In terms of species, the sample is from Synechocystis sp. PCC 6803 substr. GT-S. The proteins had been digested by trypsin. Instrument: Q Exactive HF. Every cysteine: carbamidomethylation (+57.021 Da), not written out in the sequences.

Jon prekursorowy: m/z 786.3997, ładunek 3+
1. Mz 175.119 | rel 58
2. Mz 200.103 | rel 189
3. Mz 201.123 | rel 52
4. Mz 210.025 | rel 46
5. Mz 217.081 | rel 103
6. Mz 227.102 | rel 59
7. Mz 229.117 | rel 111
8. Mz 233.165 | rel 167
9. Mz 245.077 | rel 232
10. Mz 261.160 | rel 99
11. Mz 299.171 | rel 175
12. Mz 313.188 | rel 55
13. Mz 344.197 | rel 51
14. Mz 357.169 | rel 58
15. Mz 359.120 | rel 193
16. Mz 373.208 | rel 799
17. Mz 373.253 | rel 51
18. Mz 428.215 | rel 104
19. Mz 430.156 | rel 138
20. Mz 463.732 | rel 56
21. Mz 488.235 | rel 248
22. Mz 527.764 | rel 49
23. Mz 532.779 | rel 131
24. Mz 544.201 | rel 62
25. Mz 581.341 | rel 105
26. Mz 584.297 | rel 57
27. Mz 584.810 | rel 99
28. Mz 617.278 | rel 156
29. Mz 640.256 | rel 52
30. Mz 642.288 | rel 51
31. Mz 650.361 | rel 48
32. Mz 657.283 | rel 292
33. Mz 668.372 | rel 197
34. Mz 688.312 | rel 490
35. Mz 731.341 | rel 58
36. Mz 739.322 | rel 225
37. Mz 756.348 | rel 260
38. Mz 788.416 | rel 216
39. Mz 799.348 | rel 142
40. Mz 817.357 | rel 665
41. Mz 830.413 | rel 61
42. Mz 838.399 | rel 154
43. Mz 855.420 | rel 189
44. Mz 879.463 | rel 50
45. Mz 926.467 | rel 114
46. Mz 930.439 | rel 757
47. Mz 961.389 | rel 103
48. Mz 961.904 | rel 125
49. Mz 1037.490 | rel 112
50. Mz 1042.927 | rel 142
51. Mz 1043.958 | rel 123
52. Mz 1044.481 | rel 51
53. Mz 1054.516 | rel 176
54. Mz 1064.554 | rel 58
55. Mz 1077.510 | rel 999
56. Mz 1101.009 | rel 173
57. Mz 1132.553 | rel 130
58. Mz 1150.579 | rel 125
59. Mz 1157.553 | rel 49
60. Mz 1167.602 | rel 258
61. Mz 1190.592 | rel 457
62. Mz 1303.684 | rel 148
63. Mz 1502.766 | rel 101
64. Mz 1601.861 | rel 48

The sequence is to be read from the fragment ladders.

The precursor ion (m/z 786.3997, charge 3+) has a neutral mass of 2356.177 Da.

From a start of water plus a proton (19.018), the y ions read from the C-terminal end:
y(n) 373.208: +354.190 = a gap that this step does not resolve
y(n) 488.235: +115.027 = D
y(n) 617.278: +129.043 = E
y(n) 688.312: +71.034 = A
y(n) 817.357: +129.045 = E
y(n) 930.439: +113.082 = L/I
y(n) 1077.510: +147.071 = F
y(n) 1190.592: +113.082 = L/I
y(n) 1303.684: +113.092 = L/I
y(n) 1502.766: +199.082 = a gap that may be A + Q (this step gives no order)
Intact peptide (MH+) less the final y ion: 854.42 = a gap that this step does not resolve

b ions in order from the N-terminus, measured from a proton (1.007):
b2 245.077: +244.070 = a gap that may be D + E, or M(+15.99) + P (this step gives no order)
b3 359.120: +114.043 = N
b4 430.156: +71.036 = A
b5 544.201: +114.045 = N
b6 657.283: +113.082 = L/I
b7 756.348: +99.065 = V
b8 855.420: +99.072 = V
b9 926.467: +71.047 = A
b10 1054.516: +128.049 = Q
b11 1167.602: +113.086 = L/I

The steps fix <gap 244.070>NANLVVAQLLFLEAED<gap 354.190>, where a mass stands for residues that they leave open. Each L may be isoleucine.

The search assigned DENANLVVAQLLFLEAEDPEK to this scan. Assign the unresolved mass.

- DE: calculated 244.070, observed 244.070
- PEK: calculated 354.190, observed 354.190
The whole peptide comes to 2356.180 Da, against 2356.177 measured.

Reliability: 0.99
Annotated peaks: 200.103 internal-AQ | 217.081 a2+ | 227.102 internal-PE | 233.165 internal-LF-CO | 245.077 b2+ | 261.160 internal-LF | 299.171 internal-ANL | 313.188 internal-AQL | 359.120 b3+ | 373.208 y3+ | 430.156 b4+ | 488.235 y4+ | 544.201 b5+ | 617.278 y5+ | 640.256 b6-NH3+ | 657.283 b6+ | 688.312 y6+ | 739.322 b7-NH3+ | 756.348 b7+ | 799.348 y7-H2O+ | 817.357 y7+ | 838.399 b8-NH3+ | 855.420 b8+ | 926.467 b9+ | 930.439 y8+ | 1037.490 b10-NH3+ | 1054.516 b10+ | 1077.510 y9+ | 1150.579 b11-NH3+ | 1167.602 b11+ | 1190.592 y10+ | 1303.684 y11+ | 1502.766 y13+